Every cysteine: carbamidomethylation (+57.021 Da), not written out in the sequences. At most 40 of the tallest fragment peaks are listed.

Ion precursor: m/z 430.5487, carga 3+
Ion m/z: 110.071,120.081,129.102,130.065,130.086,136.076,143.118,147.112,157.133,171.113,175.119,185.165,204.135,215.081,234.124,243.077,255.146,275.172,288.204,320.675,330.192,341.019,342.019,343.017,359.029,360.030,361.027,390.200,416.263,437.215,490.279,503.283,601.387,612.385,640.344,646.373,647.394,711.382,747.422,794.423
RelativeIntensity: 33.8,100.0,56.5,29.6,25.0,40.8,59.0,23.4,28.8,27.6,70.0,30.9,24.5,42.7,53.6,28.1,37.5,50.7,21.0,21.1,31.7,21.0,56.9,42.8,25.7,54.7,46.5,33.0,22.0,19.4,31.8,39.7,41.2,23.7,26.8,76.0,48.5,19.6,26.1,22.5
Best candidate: NFGIM(ox)AHIDAGK (99%)
Mods: oxidation on M5; Molecular formula: C56H88N16O17S; Precursor error: +0.7 ppm; Matched intensity: 35%; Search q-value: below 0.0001; Protein match: Elongation factor G (fusA, P9WNM7); Protein positions: 15-26; Protein's organism: Mycobacterium tuberculosis; Stretches of unproven order: N1-M5
Annotation: imm(H) (110.071), imm(F) (120.081), y1-H2O (129.102), y1-NH3 (130.086), y1 (147.112), y2 (204.135), a2 (234.124), y3 (275.172), y6 2+ (320.675), y4 (390.200), int(AHID) (437.215), y5 (503.283), y6 (640.344), y7 (711.382)

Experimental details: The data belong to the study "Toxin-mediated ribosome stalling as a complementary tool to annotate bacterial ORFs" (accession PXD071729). Species: Mycobacterium tuberculosis H37Rv. The peptides come from proteins digested with trypsin. The data come from Orbitrap Eclipse.